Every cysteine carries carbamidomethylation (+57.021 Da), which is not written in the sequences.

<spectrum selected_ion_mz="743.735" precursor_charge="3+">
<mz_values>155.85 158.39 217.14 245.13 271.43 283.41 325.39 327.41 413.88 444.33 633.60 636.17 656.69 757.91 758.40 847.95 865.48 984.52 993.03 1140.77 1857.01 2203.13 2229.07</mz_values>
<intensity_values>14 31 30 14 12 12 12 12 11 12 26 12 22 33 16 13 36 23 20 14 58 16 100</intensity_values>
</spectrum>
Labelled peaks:
ion	m/z
y13++	757.91
y16+	1857.01
y17++	993.03
b2+	245.13
y17-NH3++	984.52
a2+	217.14
Proposed sequence: MLQQTIEQALLEQGRITEK
Posterior probability: 60%
Neutral mass: 2228.183 Da

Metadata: The origin of the sample is Escherichia coli. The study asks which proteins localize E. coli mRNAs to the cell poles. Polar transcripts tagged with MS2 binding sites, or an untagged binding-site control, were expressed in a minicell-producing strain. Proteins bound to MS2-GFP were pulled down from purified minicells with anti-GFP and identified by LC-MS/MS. Conditions of this sample: strain: chi1488 (minicell-producing); material: minicells (cell poles); extract: anti-GFP pull-down of MS2-GFP-bound RNA, on-bead tryptic digest. Digest: trypsin. Instrument for these spectra: Q Exactive Plus. Fragment peaks have been charge-reduced to 1+ wherever their charge could be determined.